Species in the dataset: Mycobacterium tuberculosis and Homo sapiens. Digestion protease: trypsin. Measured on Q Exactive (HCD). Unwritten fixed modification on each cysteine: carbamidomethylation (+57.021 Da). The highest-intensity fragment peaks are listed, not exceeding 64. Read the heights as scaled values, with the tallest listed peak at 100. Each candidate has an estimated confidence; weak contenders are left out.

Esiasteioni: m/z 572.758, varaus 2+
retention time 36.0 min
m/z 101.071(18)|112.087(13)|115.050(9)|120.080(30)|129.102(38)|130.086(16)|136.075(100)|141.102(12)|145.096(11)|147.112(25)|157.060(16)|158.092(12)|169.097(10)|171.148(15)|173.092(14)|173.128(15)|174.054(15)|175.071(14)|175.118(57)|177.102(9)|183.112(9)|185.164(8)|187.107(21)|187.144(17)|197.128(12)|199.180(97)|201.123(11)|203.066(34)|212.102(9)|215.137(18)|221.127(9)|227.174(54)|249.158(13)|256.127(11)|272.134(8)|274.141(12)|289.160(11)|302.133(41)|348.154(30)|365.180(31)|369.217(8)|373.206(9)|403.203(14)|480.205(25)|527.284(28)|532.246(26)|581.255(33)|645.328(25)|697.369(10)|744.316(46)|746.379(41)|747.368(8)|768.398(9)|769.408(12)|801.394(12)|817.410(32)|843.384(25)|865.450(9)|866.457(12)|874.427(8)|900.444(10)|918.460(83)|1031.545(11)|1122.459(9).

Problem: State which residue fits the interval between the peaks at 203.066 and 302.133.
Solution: Measured gap 99.067 versus residue mass 99.068: a match to valine (V).

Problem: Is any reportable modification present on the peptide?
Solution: Yes. Present: dioxidation on W8.

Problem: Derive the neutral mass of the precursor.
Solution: First m/z − 1.00728, then × 2: 1143.501 Da.

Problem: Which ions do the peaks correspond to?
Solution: y1-H2O (129.102), y1-NH3 (130.086), imm(Y) (136.075), y1 (147.112), a2 (175.071), b2 (203.066), a3 (274.141), b3 (302.133), y2-NH3 (348.154), y2 (365.180), y3 (480.205), y4 (581.255), y5 (744.316), y6 (843.384)

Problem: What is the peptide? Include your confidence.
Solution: SDVVYTDW[Dioxidation]K
Probability correct: 0.90